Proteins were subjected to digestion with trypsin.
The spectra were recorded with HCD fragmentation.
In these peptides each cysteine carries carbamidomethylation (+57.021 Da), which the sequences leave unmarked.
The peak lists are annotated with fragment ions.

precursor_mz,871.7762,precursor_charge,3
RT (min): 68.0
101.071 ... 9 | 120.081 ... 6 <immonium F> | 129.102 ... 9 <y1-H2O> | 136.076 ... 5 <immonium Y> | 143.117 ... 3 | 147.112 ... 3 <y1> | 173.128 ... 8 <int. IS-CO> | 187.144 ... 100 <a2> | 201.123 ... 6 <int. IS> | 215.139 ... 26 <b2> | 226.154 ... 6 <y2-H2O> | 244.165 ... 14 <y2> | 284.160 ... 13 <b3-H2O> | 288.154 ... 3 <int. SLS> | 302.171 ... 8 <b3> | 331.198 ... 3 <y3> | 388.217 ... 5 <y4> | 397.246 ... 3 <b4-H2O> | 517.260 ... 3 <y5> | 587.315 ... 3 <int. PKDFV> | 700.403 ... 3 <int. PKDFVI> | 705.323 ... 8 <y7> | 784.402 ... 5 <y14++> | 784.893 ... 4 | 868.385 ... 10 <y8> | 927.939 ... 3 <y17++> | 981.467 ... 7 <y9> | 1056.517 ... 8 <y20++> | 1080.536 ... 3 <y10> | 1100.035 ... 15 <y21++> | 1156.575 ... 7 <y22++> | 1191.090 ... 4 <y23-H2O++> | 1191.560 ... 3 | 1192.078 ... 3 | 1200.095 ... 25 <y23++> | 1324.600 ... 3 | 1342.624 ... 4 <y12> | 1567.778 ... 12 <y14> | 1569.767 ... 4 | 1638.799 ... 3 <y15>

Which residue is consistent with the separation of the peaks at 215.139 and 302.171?
The observed gap, 87.032, agrees with the residue mass of serine (S), 87.032.

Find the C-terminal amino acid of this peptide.
Residue: lysine (K).

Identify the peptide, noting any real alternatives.
TISLSGSLDTAPKDFVIYGMEGSPK
P(correct): 99%

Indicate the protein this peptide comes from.
SUN domain-containing protein 5 (SUN5, Q8TC36), residues 282 to 306.

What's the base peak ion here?
The ion at m/z 187.144 is a2, corresponding to the first 2 residues (TI), charge 1+, minus CO.

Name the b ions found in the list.
b2 and b3.